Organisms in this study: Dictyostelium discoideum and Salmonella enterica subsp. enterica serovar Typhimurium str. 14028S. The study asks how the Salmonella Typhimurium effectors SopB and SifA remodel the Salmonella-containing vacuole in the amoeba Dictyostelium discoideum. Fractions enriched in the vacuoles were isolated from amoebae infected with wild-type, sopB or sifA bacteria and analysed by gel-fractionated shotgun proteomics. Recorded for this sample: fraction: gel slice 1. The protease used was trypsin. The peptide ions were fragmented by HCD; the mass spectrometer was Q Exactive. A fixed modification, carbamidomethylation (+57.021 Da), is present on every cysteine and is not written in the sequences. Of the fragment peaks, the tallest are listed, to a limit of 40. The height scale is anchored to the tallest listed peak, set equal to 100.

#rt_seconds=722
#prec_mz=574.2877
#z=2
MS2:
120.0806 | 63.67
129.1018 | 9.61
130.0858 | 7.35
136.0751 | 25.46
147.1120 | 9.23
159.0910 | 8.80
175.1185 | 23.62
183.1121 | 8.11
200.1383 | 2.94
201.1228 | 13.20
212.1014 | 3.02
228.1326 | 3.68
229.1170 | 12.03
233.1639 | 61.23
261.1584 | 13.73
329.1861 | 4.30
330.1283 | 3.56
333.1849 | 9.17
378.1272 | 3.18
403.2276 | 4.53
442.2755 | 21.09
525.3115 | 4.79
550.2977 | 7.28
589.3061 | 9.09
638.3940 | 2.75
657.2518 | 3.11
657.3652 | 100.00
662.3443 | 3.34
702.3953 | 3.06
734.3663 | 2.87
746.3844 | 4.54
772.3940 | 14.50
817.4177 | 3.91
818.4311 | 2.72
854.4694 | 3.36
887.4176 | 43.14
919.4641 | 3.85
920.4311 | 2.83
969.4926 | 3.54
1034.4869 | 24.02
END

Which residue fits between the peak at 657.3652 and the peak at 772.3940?
That is a gap of 115.0288, so it matches aspartate (D) (residue mass 115.0269).

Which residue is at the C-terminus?
Arginine, symbol R.

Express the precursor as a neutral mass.
It is 1146.561 Da, since (m/z − 1.00728) × 2 gives that value.

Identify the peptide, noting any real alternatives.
{"LFN[Deamidated]DPNIASR": "90%"}

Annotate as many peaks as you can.
m/z 175.1185: y1
m/z 333.1849: y3
m/z 657.3652: y6
m/z 329.1861: y6^2
m/z 772.3940: y7
m/z 887.4176: y8
m/z 1034.4869: y9
m/z 261.1584: b2
m/z 233.1639: a2
m/z 200.1383: int. NI-CO
m/z 212.1014: int. PN
m/z 228.1326: int. NI
m/z 378.1272: int. FN[Deamidated]D
m/z 120.0806: imm. F